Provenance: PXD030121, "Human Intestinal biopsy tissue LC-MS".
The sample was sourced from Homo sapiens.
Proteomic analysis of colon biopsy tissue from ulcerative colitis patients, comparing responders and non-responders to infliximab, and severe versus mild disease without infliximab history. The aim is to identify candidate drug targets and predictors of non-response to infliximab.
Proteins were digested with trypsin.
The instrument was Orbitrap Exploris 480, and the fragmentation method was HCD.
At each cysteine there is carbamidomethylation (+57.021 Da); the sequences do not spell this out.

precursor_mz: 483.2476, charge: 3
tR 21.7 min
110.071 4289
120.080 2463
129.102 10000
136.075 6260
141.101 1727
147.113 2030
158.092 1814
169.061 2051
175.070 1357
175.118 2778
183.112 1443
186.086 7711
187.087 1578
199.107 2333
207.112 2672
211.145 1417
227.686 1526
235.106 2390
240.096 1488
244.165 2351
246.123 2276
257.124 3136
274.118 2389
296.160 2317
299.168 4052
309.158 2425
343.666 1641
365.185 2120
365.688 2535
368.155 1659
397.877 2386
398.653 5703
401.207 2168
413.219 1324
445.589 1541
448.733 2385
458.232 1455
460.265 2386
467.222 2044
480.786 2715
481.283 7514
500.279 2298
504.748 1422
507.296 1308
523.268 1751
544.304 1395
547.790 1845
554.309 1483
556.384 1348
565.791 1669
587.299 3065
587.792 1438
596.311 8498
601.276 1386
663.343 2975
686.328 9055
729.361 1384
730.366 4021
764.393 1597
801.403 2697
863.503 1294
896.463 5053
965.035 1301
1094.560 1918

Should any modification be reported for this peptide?
No, none.

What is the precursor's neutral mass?
1446.721 Da; that is (m/z − 1.00728) times 3.

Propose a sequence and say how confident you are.
ANAPPTPLPMHSSK 99%

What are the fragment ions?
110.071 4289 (immonium H)
120.080 2463 (unknown)
129.102 10000 (y1-H2O+)
136.075 6260 (unknown)
141.101 1727 (unknown)
147.113 2030 (y1+)
158.092 1814 (a2+)
169.061 2051 (b2-NH3+)
175.070 1357 (unknown)
175.118 2778 (unknown)
183.112 1443 (unknown)
186.086 7711 (b2+)
187.087 1578 (b2+ iso1)
199.107 2333 (unknown)
207.112 2672 (unknown)
211.145 1417 (unknown)
227.686 1526 (unknown)
235.106 2390 (unknown)
240.096 1488 (b3-NH3+)
244.165 2351 (unknown)
246.123 2276 (unknown)
257.124 3136 (b3+)
274.118 2389 (unknown)
296.160 2317 (PPT internal)
299.168 4052 (unknown)
309.158 2425 (unknown)
343.666 1641 (y6++)
365.185 2120 (unknown)
365.688 2535 (unknown)
368.155 1659 (unknown)
397.877 2386 (y11+++)
398.653 5703 (unknown)
401.207 2168 (unknown)
413.219 1324 (unknown)
445.589 1541 (unknown)
448.733 2385 (y8++)
458.232 1455 (y4+)
460.265 2386 (unknown)
467.222 2044 (unknown)
480.786 2715 (unknown)
481.283 7514 (unknown)
500.279 2298 (unknown)
504.748 1422 (unknown)
507.296 1308 (unknown)
523.268 1751 (unknown)
544.304 1395 (unknown)
547.790 1845 (y10++)
554.309 1483 (unknown)
556.384 1348 (unknown)
565.791 1669 (unknown)
587.299 3065 (y11-H2O++)
587.792 1438 (y11-NH3++)
596.311 8498 (y11++)
601.276 1386 (unknown)
663.343 2975 (unknown)
686.328 9055 (y6+)
729.361 1384 (unknown)
730.366 4021 (unknown)
764.393 1597 (unknown)
801.403 2697 (unknown)
863.503 1294 (unknown)
896.463 5053 (y8+)
965.035 1301 (unknown)
1094.560 1918 (y10+)